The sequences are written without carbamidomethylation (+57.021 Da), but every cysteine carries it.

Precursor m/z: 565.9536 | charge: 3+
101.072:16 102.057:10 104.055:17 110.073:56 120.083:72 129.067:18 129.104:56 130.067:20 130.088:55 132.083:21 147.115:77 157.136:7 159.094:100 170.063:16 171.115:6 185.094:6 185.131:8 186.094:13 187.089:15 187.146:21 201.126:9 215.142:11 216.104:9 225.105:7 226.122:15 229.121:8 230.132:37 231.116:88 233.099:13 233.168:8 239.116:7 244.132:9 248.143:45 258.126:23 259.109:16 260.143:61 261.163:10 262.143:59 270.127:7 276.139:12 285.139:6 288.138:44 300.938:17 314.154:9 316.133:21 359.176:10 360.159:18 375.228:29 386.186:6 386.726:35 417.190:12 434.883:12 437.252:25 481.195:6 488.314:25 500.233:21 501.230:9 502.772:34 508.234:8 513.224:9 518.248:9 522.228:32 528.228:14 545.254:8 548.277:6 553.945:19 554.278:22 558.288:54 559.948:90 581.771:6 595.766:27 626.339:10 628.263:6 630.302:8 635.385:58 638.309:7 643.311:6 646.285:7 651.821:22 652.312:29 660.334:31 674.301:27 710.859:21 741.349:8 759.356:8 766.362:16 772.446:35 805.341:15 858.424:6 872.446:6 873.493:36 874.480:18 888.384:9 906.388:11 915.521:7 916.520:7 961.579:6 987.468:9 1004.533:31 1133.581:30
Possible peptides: {"QFTWEMTHFLLDK": "99%"}
Modifications: none | Elemental formula: C80H114N18O21S | Calculated mass: 1694.8127 Da | Matched intensity: 72% | Bond coverage: 11 of 12 | Residues whose order the peaks leave open: Q1-F2
Matched peaks: 101.072 -> a1 | 102.057 -> immonium E | 104.055 -> immonium M | 110.073 -> immonium H | 120.083 -> immonium F | 129.104 -> y1-H2O | 130.088 -> y1-NH3 | 147.115 -> y1 | 159.094 -> immonium W | 201.126 -> int LD-CO | 229.121 -> int LD | 233.099 -> int MT | 233.168 -> int FL-CO | 239.116 -> int TH | 244.132 -> y2-H2O | 248.143 -> a2 | 258.126 -> b2-H2O | 259.109 -> b2-NH3 | 260.143 -> int TW-CO | 261.163 -> int FL | 262.143 -> y2 | 270.127 -> int TW-H2O | 276.139 -> b2 | 285.139 -> int HF | 288.138 -> int TW | 316.133 -> int WE | 359.176 -> b3-H2O | 360.159 -> b3-NH3 | 375.228 -> y3 | 386.186 -> int THF | 386.726 -> y6++ | 437.252 -> y7++ | 488.314 -> y4 | 502.772 -> y8++ | 522.228 -> b8-H2O++ | 545.254 -> b4-H2O | 558.288 -> y9-H2O++ | 559.948 -> p-H2O+++ | 595.766 -> b9-H2O++ | 635.385 -> y5 | 651.821 -> y10-NH3++ | 652.312 -> b10-H2O++ | 660.334 -> y10++ | 674.301 -> b5-H2O | 710.859 -> y11++ | 766.362 -> b12-H2O++ | 772.446 -> y6 | 805.341 -> b6-H2O | 873.493 -> y7 | 906.388 -> b7-H2O | 1004.533 -> y8 | 1133.581 -> y9

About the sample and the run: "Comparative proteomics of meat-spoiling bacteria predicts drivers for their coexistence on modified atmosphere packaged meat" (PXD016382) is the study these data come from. Recorded for this sample: material: bacterial cells; medium: meat simulation medium; time: exponential growth phase. Proteolytic enzyme: trypsin. Instrument used: Q Exactive HF-X. Fragmentation used: HCD.